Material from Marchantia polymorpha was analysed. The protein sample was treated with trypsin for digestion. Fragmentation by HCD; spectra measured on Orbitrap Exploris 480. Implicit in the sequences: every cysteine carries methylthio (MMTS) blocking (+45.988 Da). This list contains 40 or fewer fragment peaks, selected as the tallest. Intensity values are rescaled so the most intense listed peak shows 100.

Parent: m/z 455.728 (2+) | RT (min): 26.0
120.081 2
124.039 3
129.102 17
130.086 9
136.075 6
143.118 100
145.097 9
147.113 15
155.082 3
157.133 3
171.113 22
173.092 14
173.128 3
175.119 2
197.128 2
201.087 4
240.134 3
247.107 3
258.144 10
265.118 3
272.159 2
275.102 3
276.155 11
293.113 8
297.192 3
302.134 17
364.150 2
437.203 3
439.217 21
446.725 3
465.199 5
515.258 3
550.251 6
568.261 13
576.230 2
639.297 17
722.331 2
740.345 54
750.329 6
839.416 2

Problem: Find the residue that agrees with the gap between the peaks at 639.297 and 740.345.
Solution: The match is threonine (T): gap 101.048, residue mass 101.048.

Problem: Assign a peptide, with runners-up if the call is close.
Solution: AVTAEYEK (0.99)

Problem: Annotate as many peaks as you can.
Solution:
  147.113 y1+
  276.155 y2+
  439.217 y3+
  568.261 y4+
  639.297 y5+
  740.345 y6+
  839.416 y7+
  171.113 b2+
  272.159 b3+
  129.102 y1-H2O+
  130.086 y1-NH3+
  258.144 y2-H2O+
  550.251 y4-H2O+
  722.331 y6-H2O+
  143.118 a2+
  446.725 precursor-H2O++
  145.097 internal TA-CO
  155.082 internal TA-H2O
  173.092 internal TA
  201.087 internal AE
  265.118 internal EY-CO
  275.102 internal EY-H2O
  293.113 internal EY
  302.134 internal TAE
  364.150 internal AEY
  465.199 internal TAEY
  136.075 imm(Y)